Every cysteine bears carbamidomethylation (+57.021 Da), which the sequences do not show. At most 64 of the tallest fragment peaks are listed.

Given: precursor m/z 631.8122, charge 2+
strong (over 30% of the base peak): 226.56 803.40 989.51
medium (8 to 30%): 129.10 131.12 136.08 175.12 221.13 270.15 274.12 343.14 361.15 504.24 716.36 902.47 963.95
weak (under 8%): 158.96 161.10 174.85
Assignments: y1 at 175.12 | internal-TPA at 270.15 | b2 at 274.12 | b3-H2O at 343.14 | b3 at 361.15 | y7 at 716.36 | y8 at 803.40 | y9 at 902.47 | y10 at 989.51
Putative IDs:
- LCSVSGSTPAQR (prob. 90%)
Chemical formula: C50H87N17O19S
Mass error: +1.1 ppm
Share of listed intensity explained: 51%
Cleavages seen: 5 of 11
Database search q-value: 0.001
Order not shown by the fragments: L1-C2, G6-Q11

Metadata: Recorded for this sample: material: tomb wall material. Digestion was done with trypsin. The instrument was Orbitrap Exploris 480.